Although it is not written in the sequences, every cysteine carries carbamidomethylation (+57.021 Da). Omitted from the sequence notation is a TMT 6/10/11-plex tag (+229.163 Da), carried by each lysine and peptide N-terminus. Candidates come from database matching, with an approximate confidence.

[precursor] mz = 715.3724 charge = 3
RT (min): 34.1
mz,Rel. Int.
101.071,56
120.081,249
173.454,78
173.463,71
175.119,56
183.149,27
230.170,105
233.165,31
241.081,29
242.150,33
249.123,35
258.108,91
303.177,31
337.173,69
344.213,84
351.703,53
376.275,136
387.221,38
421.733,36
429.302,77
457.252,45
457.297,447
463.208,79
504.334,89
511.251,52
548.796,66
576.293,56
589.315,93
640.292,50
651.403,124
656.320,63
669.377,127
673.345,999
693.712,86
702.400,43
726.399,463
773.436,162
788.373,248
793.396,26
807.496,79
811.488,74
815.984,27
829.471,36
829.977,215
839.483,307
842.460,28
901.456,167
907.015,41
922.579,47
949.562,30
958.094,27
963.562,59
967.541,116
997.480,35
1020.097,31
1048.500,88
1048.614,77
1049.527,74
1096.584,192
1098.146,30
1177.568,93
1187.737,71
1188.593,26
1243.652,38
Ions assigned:
101.071	Q immonium
120.081	F immonium
175.119	y1
230.170	whole tag
242.150	int LQ
258.108	int QE
303.177	y2
337.173	y5^2+
344.213	b1
429.302	a2
457.297	b2
463.208	y3
511.251	int PN[+0.9840]GLQ
576.293	y4
640.292	int PN[+0.9840]GLQE
656.320	y5-NH3
669.377	b4
673.345	y5
726.399	b5
788.373	y6
811.488	a6
839.483	b6
901.456	y7
967.541	b7
1096.584	b8
1177.568	y9
1243.652	b9
Sequence: NIPN[+0.9840]GLQEFLDPLCQR (confidence 98%)
PTMs: deamidation on N4
Elemental formula: C91[13C]4H151N24[15N]O29S
Monoisotopic mass: 2143.0935 Da
Precursor error: +0.9 ppm
Bond coverage: 14 of 15
Protein's organism: Homo sapiens
Measured neutral mass: 2143.095 Da
Order not shown by the fragments: P3-N4

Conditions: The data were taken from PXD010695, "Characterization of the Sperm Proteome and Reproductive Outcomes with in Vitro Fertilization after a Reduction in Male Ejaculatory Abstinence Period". Organism(s): Homo sapiens. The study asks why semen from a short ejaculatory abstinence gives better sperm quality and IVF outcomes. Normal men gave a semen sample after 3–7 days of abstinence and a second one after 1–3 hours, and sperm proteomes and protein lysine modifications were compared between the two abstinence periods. Experimental condition: material: sperm from semen; clinical group: normal. Digested with trypsin. The peptide ions were fragmented by HCD; the mass spectrometer was Orbitrap Fusion.